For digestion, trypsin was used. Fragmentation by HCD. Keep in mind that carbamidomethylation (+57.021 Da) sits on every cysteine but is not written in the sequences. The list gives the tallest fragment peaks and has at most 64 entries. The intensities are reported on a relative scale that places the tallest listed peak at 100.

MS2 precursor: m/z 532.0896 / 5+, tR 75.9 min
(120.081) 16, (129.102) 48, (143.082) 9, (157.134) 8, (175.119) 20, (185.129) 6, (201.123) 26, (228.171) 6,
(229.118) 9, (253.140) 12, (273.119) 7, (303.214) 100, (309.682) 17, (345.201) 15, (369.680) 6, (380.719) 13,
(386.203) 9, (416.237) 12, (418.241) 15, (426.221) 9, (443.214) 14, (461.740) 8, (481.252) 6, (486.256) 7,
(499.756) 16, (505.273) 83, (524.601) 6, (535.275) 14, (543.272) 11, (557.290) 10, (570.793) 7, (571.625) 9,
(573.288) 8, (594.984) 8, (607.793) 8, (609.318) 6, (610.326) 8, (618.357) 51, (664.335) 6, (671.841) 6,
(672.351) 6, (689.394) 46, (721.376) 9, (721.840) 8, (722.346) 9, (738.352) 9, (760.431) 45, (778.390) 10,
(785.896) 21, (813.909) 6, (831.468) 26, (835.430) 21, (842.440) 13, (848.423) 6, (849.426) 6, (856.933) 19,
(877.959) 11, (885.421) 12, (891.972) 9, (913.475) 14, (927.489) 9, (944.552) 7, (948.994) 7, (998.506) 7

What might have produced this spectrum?
(+43.01)-VKDLESLFHRSEVELAAALSDKR [0.99]

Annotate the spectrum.
* 120.08 = immonium F
* 143.08 = b1
* 157.13 = internal-LA-CO
* 175.12 = y1
* 185.13 = internal-LA
* 201.12 = internal-SL
* 229.12 = internal-DL
* 253.14 = y4++
* 303.21 = y2
* 309.68 = y5++
* 345.20 = y6++
* 380.72 = y7++
* 386.20 = b3
* 416.24 = y8++
* 418.24 = y3
* 486.26 = internal-KDLE
* 505.27 = y4
* 571.63 = b14+++
* 609.32 = b15+++
* 610.33 = y16+++
* 618.36 = y5
* 689.39 = y6
* 760.43 = y7
* 831.47 = y8
* 848.42 = b14-NH3++
* 856.93 = b14++
* 913.48 = b15++
* 944.55 = y9
* 948.99 = b16++